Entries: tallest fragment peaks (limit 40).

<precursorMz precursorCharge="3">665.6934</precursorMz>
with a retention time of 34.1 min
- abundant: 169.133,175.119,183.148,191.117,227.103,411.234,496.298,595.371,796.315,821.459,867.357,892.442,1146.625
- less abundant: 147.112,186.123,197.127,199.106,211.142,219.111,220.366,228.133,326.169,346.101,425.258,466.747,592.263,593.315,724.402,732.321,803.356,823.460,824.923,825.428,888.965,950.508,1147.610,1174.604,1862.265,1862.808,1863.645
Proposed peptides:
  AFKDTGKTPVEPEVAIHR (99%)
PTMs: none
Molecular formula: C89H143N25O27
Error: -0.1 ppm
Bond coverage: 10 of 17
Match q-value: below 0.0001
Taxon: Homo sapiens
Fragment matches: y1 at 175.119, y3 at 425.258, y4 at 496.298, y5 at 595.371, y6 at 724.402, y7 at 821.459, y7²⁺ at 411.234, y8 at 950.508, y10 at 1146.625, y15²⁺ at 824.923, b2 at 219.111, b11 at 1174.604, y8-H2O²⁺ at 466.747, a2 at 191.117, internal-PV-CO at 169.133, internal-GK at 186.123, internal-PV at 197.127, internal-TP at 199.106, internal-EP at 227.103, internal-PVE at 326.169, y15²⁺ iso1 at 825.428

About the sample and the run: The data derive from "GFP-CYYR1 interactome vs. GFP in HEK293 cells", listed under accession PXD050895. Organism of origin: Homo sapiens. The digestion used trypsin. MS instrument: Q Exactive HF-X | fragmentation: HCD.